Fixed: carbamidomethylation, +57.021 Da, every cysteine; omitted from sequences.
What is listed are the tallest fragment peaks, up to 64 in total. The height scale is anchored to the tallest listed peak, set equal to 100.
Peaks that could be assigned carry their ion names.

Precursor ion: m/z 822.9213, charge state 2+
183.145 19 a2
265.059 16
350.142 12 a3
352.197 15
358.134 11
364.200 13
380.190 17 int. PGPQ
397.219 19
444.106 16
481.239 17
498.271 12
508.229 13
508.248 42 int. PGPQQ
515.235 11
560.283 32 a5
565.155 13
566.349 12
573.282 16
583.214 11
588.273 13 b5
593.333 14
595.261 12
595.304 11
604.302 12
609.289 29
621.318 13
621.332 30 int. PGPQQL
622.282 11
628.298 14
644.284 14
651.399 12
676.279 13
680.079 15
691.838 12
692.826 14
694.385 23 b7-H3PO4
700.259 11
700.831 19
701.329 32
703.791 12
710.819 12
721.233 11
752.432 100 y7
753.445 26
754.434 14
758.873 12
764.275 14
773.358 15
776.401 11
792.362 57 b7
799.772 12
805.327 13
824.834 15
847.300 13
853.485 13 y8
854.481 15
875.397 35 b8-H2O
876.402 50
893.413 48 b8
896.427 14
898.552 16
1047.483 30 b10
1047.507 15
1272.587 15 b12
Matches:
1. IPS[Phospho]PIGFTPGPQQLL	50%
Precursor neutral mass: 1643.828 Da

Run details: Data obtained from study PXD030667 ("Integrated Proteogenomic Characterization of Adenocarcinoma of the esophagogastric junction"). Sample from Homo sapiens. Tissue ground in liquid nitrogen, Triton X-100 lysis, TCA precipitation, trypsin digestion; IMAC phosphopeptide enrichment for phosphoproteome; nanoElute nanoLC on 25 cm C18 column, timsTOF Pro in PASEF mode. Enzyme: trypsin.